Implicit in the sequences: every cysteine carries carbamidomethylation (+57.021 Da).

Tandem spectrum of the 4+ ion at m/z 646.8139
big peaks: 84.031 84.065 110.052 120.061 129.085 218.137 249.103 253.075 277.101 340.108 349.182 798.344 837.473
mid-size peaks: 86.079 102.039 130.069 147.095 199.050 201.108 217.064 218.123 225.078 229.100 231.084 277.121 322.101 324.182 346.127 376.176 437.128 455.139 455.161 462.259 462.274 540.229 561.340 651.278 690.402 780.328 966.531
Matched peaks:
- 462.27: y4
- 780.33: b7-H2O
- 651.28: b6-H2O
- 455.16: b4
- 561.34: y5
Match: DHSDLTEKLDTEFSEFEVLMAK
Estimated confidence: 60%

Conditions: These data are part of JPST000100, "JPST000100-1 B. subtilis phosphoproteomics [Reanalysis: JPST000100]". Sample species: Bacillus subtilis. Experimental condition: extract: phosphopeptide enrichment. The digesting enzyme was trypsin. The instrument was TripleTOF 5600.